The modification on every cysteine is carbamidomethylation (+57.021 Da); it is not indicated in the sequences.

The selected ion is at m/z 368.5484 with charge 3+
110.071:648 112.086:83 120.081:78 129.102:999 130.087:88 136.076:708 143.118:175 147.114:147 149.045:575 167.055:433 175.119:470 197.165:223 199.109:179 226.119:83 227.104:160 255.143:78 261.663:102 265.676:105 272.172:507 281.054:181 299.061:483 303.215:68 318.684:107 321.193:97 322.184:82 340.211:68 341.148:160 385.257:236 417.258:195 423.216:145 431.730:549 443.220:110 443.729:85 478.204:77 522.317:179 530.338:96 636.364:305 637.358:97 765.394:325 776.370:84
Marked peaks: 175.119: y1 +R | 272.172: y2 +P | 385.257: y3 +L | 522.317: y4 +H | 261.663: y4²⁺ | 636.364: y5 +N | 318.684: y5²⁺ | 765.394: y6 +E | 431.730: y7²⁺ +P | 255.143: y2-NH3 | 423.216: y7-NH3²⁺ | 341.148: PEN internal | 478.204: PENH internal | 110.071: immonium H | 112.086: immonium R-NH3
Proposed peptides:
* KLPENHLPR (99%)
Modifications: none; Calculated monoisotopic mass: 1102.6247 Da; Precursor error: -1.2 ppm; Explained intensity: 41%; Protein match: Transmembrane protein 131-like (TMEM131L, A2VDJ0); Species: Homo sapiens

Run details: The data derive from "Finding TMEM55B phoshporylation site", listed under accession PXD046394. The sample analysed here came from Homo sapiens. Recorded for this sample: strain: U2OS; material: cells; genotype: TMEM55B wild type-GFP expression (adenovirus); extract: GFP pull-down, gel band, chymotrypsin digest. Data were collected with HCD fragmentation on Orbitrap Fusion Lumos.